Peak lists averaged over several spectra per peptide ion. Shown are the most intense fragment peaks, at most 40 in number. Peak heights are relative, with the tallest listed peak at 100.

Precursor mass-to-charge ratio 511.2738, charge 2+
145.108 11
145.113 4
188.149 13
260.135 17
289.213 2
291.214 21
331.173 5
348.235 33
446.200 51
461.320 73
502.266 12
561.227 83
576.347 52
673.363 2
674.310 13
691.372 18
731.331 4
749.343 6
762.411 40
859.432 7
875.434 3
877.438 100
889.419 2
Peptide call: (itraq4)-DADDLGK(itraq4) 0.99
Molecular formula: C37[13C]6H72N10[15N]2O16
Calculated monoisotopic mass: 1020.5331 Da
Bonds covered: 6 of 6
What each peak is: b4 561.227, y3 461.320, y4 576.347, b3 446.200, y6 762.411, y2 348.235, y1 291.214, y5 691.372, b1 260.135, b5 674.310, prec-H2O(2+) 502.266, intact tag 145.108, b2 331.173, b6 731.331, y5-H2O 673.363

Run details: The sample material stems from Plasmodium falciparum. The peptide ions were fragmented by HCD.